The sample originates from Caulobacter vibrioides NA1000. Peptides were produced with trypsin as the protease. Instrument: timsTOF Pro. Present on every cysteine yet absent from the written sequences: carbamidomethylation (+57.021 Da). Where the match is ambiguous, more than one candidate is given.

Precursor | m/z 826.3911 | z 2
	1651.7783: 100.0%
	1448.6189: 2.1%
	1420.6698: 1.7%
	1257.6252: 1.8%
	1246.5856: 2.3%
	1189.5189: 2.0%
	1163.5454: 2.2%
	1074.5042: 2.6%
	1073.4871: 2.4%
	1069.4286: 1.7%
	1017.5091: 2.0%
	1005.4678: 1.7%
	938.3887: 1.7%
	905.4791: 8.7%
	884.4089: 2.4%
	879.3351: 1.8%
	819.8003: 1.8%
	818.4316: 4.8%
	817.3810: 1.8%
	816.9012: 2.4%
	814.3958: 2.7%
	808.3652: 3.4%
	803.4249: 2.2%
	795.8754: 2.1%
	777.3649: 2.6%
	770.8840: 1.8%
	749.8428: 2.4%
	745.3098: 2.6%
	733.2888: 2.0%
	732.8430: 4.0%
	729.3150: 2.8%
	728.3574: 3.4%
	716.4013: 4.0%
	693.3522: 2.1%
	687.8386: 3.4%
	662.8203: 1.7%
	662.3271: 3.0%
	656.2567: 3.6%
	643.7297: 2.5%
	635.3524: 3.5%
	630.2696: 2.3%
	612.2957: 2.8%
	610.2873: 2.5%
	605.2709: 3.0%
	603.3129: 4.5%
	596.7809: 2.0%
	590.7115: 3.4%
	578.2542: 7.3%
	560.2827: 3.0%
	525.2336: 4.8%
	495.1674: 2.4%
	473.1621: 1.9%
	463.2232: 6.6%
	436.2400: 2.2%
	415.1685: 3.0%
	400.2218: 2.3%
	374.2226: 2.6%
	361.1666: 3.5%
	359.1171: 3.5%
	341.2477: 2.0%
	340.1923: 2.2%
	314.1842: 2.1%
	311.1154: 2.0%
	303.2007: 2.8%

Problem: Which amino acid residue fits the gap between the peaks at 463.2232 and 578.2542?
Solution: The spacing comes out at 115.0310. That corresponds to aspartate (D), residue mass 115.0269.

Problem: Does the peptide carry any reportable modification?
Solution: Modifications to report: none.

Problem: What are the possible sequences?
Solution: GGYKGDGWDLNGEVGK
Confidence in the match: 0.99

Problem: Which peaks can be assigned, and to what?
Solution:
578.2542,b(6)
463.2232,b(5)
525.2336,b(10)(2+)
603.3129,y(6)
716.4013,y(7)
687.8386,y(13)(2+)
303.2007,y(3)
814.3958,y(8)-NH3
1074.5042,y(10)
1246.5856,y(12)
1448.6189,b(14)
1017.5091,y(9)
817.3810,precursor-H2O(2+)

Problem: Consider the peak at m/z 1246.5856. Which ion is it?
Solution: At m/z 1246.5856: y(12), corresponding to the last 12 residues (GDGWDLNGEVGK), charge 1+.

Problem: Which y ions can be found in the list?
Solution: y3, y6, y7, y9, y10, y12 and y13.